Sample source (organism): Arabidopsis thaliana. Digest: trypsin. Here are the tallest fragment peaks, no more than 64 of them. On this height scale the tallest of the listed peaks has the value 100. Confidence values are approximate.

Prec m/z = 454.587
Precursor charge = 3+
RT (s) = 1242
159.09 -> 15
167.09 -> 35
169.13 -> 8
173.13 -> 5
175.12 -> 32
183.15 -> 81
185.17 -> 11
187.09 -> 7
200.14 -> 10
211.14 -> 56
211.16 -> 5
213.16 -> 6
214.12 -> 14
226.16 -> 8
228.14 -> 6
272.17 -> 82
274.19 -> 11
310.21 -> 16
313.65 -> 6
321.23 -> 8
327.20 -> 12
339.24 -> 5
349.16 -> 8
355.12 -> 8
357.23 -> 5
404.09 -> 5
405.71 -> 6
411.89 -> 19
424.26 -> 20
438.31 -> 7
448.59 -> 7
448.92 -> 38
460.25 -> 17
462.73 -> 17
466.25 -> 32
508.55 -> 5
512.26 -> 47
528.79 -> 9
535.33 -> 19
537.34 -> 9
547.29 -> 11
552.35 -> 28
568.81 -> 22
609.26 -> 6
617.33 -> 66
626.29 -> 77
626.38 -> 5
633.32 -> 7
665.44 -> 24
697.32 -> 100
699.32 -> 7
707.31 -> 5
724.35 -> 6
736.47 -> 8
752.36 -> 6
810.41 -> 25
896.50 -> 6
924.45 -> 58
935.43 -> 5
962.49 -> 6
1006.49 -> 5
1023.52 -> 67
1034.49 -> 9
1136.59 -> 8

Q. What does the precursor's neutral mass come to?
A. Using (m/z − 1.00728) × 3, the mass is 1360.739 Da.

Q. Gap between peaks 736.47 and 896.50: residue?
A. Here the gap is 160.03, a match for cysteine (C) with carbamidomethylation with its residue mass of 160.03.

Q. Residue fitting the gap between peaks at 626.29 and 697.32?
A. Observed 71.03, residue mass 71.04, matched to alanine (A).

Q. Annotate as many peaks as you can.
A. y1 175.12 | int IV-CO 185.17 | int NI-CO 200.14 | b4-NH3^2 211.14 | int IV 213.16 | int VN 214.12 | b2 226.16 | int NI 228.14 | y2 272.17 | int PIV 310.21 | y4^2 313.65 | b3-H2O 321.23 | int IVN 327.20 | b3 339.24 | y5^2 349.16 | int C[+57.0215]H[+57.0215] 355.12 | y6^2 405.71 | y10^3 411.89 | int PIVN 424.26 | b4 438.31 | precursor-H2O^3 448.59 | precursor-NH3^3 448.92 | y7^2 462.73 | y3 466.25 | y8^2 512.26 | b5-NH3 535.33 | int PIVNI 537.34 | b5 552.35 | y9^2 568.81 | y4-NH3 609.26 | y10^2 617.33 | y4 626.29 | b6 665.44 | y5 697.32 | b7 736.47 | y6 810.41 | b8 896.50 | y7 924.45 | y8-NH3 1006.49 | y8 1023.52

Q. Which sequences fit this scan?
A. KPIVNIAC[+57.0215]H[+57.0215]PR
Match probability: 90%